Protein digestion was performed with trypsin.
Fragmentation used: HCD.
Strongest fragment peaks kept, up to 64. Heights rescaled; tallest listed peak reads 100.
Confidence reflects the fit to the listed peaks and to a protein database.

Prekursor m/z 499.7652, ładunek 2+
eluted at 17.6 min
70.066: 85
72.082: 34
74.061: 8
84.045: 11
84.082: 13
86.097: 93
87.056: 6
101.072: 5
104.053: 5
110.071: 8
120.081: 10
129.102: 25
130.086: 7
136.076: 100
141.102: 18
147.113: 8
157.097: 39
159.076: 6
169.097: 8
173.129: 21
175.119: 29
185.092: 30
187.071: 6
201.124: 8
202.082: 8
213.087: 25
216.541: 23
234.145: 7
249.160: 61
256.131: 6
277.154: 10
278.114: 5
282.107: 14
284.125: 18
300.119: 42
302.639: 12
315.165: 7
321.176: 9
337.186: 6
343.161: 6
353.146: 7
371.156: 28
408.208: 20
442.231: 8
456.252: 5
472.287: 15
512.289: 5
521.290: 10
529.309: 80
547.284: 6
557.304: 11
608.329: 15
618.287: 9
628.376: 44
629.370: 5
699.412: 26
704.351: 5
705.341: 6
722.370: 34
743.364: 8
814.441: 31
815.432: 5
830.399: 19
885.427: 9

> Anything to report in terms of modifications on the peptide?
No, none.

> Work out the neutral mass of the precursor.
(m/z − 1.00728) × 2 = 997.516 Da.

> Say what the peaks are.
175.119	y_1
472.287	y_4
529.309	y_5
628.376	y_6
699.412	y_7
814.441	y_8
456.252	y_9^2
185.092	b_2
300.119	b_3
371.156	b_4
282.107	b_3-H2O
353.146	b_4-H2O
157.097	a_2
343.161	a_4
159.076	internal DA-CO
173.129	internal TV-CO
187.071	internal DA
201.124	internal TV
213.087	internal PD
256.131	internal GPT
284.125	internal PDA
70.066	Imm-P
72.082	Imm-V
74.061	Imm-T

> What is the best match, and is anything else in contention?
#1 SPDAVGPTVR - secure, 99%